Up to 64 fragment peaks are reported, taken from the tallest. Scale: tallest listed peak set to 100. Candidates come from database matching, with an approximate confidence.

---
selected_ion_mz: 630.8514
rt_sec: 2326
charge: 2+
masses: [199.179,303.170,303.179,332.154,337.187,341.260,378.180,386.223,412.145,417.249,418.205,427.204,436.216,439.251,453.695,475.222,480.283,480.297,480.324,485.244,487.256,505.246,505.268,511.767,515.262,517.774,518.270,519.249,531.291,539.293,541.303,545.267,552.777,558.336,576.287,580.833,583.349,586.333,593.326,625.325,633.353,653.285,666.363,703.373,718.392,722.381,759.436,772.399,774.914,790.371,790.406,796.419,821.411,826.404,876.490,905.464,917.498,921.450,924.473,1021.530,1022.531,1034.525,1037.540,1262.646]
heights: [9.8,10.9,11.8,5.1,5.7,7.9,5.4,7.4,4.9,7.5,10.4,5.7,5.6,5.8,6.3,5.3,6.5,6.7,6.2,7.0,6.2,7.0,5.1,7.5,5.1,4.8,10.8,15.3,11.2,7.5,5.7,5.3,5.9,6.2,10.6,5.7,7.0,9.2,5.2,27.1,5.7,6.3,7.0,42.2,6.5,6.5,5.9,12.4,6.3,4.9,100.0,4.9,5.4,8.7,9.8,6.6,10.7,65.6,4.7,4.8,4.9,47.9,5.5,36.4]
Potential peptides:
1. LLIMSATLDGAR (firm)
Modifications: none | Elemental formula: C54H97N15O17S | Backbone bonds with an ion: 7 of 11 | Taxon: Caulobacter vibrioides | Residues whose order the peaks leave open: A6-T7, G10-R12
Identified fragments: 199.179 is a2; 303.179 is y3; 418.205 is y4; 517.774 is y10(2+); 531.291 is y5; 558.336 is b5; 703.373 is y7; 772.399 is y8-18; 790.406 is y8; 921.450 is y9; 1034.525 is y10

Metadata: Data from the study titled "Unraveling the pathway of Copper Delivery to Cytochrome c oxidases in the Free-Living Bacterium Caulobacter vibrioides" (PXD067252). Taxonomy: Caulobacter vibrioides NA1000. The proteins underwent trypsin digestion. Spectra from timsTOF Pro.